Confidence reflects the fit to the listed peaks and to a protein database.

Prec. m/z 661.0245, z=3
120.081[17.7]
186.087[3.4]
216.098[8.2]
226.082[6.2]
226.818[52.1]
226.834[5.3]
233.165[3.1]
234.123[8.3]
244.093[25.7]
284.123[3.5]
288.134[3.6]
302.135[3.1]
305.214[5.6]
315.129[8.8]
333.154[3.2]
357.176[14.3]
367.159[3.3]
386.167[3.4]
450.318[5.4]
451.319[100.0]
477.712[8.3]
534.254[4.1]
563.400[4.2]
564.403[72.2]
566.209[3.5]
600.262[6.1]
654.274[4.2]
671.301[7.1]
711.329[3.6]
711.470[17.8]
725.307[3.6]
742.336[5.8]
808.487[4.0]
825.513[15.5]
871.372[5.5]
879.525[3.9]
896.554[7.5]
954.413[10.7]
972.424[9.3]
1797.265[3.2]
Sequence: NELNEAAETLANFLK[TMTpro]
Conf.: 99%
Mods: a TMTpro tag on K15
Precursor error: +1.4 ppm
Intensity explained: 78%
Backbone bonds with an ion: 12 of 14
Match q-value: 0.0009
Measured neutral mass: 1980.052 Da
Residues the ladder does not order: N1-E2, N4-E5
Interpreted peaks: 120.081: immonium F | 186.087: AN internal | 216.098: a2 | 226.082: b2-H2O | 244.093: b2 | 284.123: AET-H2O internal | 302.135: AET internal | 305.214: cleaved tag | 315.129: NEA internal | 333.154: ANF internal | 357.176: b3 | 386.167: NEAA internal | 451.319: y1 | 564.403: y2 | 600.262: b5 | 654.274: b6-NH3 | 671.301: b6 | 711.470: y3 | 725.307: b7-NH3 | 742.336: b7 | 808.487: y4-NH3 | 825.513: y4 | 871.372: b8 | 879.525: y5-NH3 | 896.554: y5 | 954.413: b9-H2O | 972.424: b9

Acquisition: Digestion: trypsin. The instrument was Orbitrap Fusion Lumos.